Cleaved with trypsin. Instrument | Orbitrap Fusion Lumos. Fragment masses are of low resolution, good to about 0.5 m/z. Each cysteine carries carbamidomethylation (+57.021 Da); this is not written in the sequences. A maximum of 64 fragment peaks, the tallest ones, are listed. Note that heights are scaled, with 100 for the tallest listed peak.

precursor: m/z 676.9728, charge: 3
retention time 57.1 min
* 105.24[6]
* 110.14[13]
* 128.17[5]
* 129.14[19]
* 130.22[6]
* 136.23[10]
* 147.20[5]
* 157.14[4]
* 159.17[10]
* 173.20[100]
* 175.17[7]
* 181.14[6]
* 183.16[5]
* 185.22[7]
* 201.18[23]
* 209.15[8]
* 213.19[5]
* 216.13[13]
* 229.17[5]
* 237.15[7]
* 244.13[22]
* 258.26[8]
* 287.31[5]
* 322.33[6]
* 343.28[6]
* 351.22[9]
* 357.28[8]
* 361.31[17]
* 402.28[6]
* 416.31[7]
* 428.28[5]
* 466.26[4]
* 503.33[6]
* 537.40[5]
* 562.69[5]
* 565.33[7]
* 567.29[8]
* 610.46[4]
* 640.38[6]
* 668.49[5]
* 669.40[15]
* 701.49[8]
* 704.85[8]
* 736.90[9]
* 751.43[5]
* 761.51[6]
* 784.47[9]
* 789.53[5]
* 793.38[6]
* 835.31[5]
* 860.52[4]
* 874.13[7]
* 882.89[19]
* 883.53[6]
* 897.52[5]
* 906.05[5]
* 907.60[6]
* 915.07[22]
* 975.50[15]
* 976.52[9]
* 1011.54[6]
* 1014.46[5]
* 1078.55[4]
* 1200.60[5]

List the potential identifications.
TVGWIAHWNEMHTDGM[Oxidation]K 85%; TVGWIAHWNEMHSEGM[Oxidation]K 15%

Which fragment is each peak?
- y1, 147.20
- y3, 351.22
- y4, 466.26
- y5, 567.29
- y7, 835.31
- y9, 1078.55
- y11++, 701.49
- y12++, 736.90
- y13++, 793.38
- y15++, 915.07
- b2, 201.18
- b3, 258.26
- y1-H2O, 129.14
- y13-H2O++, 784.47
- b2-H2O, 183.16
- a2, 173.20
- imm(H), 110.14
- imm(W), 159.17